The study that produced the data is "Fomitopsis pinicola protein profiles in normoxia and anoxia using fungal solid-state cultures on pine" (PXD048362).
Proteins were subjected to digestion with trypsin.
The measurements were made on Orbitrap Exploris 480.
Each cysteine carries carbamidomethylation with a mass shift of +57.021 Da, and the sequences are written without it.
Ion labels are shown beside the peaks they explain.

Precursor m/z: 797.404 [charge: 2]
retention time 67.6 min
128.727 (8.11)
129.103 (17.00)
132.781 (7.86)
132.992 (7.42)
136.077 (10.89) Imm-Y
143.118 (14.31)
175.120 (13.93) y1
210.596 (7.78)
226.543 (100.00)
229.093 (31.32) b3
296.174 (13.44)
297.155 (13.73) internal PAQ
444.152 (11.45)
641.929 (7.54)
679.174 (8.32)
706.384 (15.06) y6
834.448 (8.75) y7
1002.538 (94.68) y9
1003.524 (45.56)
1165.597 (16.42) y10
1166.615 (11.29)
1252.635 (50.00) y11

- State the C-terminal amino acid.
  R, that is, arginine.

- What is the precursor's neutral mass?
  (m/z − 1.00728) × 2 = 1592.793 Da.

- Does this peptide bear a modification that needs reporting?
  Negative.

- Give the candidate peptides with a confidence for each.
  {"GNGISYPAQGIDFVR": "very strong, 99%"}

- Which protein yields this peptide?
  GH16 domain-containing protein (FOMPIDRAFT_57748, S8DVW6, Fomitopsis schrenkii), residues 220 to 234.

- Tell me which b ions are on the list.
  b3.

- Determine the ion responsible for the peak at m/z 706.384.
  Identity of m/z 706.384: y6 - the last 6 residues (GIDFVR), charge 1+.

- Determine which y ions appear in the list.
  y1, y6, y7, y9, y10 and y11.